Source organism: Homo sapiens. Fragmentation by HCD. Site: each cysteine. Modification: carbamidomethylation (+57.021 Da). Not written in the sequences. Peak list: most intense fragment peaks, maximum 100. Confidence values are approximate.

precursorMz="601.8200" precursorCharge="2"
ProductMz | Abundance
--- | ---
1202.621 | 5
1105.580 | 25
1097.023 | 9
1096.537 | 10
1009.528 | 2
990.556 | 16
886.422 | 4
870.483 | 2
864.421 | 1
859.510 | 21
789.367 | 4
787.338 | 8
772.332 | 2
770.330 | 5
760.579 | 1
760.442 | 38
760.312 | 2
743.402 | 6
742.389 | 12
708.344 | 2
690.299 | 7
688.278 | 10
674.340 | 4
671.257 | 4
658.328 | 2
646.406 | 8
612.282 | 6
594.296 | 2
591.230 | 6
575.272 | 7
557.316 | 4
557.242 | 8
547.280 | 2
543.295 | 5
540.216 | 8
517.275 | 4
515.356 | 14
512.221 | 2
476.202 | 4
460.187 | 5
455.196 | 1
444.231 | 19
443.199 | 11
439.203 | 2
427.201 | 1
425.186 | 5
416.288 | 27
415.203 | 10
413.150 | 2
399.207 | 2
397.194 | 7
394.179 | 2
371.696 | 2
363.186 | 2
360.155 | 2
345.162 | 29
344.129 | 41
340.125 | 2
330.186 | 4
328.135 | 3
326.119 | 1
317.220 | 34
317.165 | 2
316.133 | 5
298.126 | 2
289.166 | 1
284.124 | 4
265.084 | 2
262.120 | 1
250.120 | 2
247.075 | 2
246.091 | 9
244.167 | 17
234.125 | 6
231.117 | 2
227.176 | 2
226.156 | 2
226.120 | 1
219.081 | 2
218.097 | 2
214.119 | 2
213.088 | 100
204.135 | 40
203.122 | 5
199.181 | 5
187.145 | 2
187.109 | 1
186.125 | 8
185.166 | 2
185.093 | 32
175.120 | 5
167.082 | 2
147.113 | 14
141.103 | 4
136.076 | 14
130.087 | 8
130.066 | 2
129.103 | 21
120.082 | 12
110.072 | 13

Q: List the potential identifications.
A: PDMVNMVVLGK
Confidence: confident

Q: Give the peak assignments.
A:
- y1, 147.113
- y2, 204.135
- y3, 317.220
- y4, 416.288
- y5, 515.356
- y7, 760.442
- y8, 859.510
- y9, 990.556
- y10, 1105.580
- b2, 213.088
- b3, 344.129
- b4, 443.199
- b5, 557.242
- b6, 688.278
- b8, 886.422
- y1-H2O, 129.103
- y1-NH3, 130.087
- y2-H2O, 186.125
- y2-NH3, 187.109
- b3-H2O, 326.119
- b4-H2O, 425.186
- b5-NH3, 540.216
- b6-NH3, 671.257
- b7-NH3, 770.330
- a2, 185.093
- a3, 316.133
- a4, 415.203
- MV-CO internal, 203.122
- VN internal, 214.119
- NM-CO internal, 218.097
- DM-CO internal, 219.081
- MV internal, 231.117
- NM internal, 246.091
- DM internal, 247.075
- MVV internal, 330.186
- MVN internal, 345.162
- VNMV internal, 444.231
- DMVN internal, 460.187
- MVNM internal, 476.202

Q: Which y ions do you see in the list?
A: y1, y2, y3, y4, y5, y7, y8, y9 and y10.